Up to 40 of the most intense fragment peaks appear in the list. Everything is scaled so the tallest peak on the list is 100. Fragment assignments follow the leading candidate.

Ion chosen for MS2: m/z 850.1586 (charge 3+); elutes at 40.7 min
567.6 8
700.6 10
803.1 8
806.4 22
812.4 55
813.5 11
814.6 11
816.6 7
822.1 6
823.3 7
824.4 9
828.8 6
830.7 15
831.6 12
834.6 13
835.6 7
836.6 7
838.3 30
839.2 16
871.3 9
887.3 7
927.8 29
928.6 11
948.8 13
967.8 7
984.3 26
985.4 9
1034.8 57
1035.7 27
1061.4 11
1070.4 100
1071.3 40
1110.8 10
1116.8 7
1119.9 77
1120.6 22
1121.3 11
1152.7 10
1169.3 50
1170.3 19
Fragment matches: 806.4 y(14)++ or y(22)-H2O+++, 812.4 y(22)+++, 927.8 y(16)++, 967.8 b(18)++, 984.3 y(17)++, 1034.8 y(18)++, 1070.4 y(19)++, 1119.9 y(20)++, 1152.7 y(10) or b(21)++, 1169.3 y(21)++
Proposed sequence: LPVVATLNELSEEALIQILKEPK with an M+1 precursor
Assignment confidence: 0.85
Calculated monoisotopic mass: 2546.4571 Da
Precursor neutral mass: 2547.454 Da (M+1 peak)

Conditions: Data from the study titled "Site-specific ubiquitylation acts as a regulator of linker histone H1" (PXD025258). enzyme=trypsin. Dissociation method: CID. Fragment m/z values are accurate only to about 0.5.